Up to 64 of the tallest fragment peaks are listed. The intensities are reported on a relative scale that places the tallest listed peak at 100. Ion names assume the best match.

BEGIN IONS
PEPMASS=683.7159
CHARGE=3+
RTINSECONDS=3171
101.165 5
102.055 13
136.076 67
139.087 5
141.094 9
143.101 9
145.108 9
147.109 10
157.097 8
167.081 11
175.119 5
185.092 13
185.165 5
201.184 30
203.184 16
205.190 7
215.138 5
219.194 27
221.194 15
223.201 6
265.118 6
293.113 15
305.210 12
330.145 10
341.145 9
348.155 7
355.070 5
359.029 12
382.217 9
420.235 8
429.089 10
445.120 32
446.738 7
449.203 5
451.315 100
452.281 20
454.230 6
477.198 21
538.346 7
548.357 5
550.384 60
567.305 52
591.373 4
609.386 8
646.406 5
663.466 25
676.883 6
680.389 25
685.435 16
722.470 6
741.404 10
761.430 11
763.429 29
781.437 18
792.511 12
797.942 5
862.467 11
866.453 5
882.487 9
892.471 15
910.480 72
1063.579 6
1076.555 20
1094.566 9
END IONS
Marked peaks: immonium E at 102.055, immonium Y at 136.076, int(PS-CO) at 157.097, int(PS-H2O) at 167.081, int(PS) at 185.092, int(LT) at 215.138, int(YE-CO) at 265.118, int(YE) at 293.113, cleaved tag at 305.210, int(PSY-H2O) at 330.145, int(PSY) at 348.155, y1 at 451.315, b1 at 452.281, int(EPSY) at 477.198, y2 at 550.384, b2 at 567.305, y3 at 663.466, b3 at 680.389, b4-H2O at 763.429, b4 at 781.437, y4 at 792.511, a5 at 882.487, b5-H2O at 892.471, b5 at 910.480, b7-H2O at 1076.555, b7 at 1094.566
Likeliest peptide: (+304.21)-FDLTEPSYELVK(+304.21)
Assignment confidence: confident
Molecular formula: C81[13C]14H149N19[15N]2O28 | Theoretical neutral mass: 2048.1291 Da | Share of listed intensity explained: 64% | Bonds covered: 10 of 11 | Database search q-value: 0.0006 | Neutral mass: 2048.126 Da | Order not shown by the fragments: P6-S7

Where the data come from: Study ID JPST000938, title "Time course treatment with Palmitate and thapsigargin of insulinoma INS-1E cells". Organism(s): Rattus rattus. Sample conditions: material: INS-1E insulinoma cells; strain: INS-1E. The proteins had been digested by trypsin. The measurements used LTQ Orbitrap Velos as the mass spectrometer and HCD for fragmentation.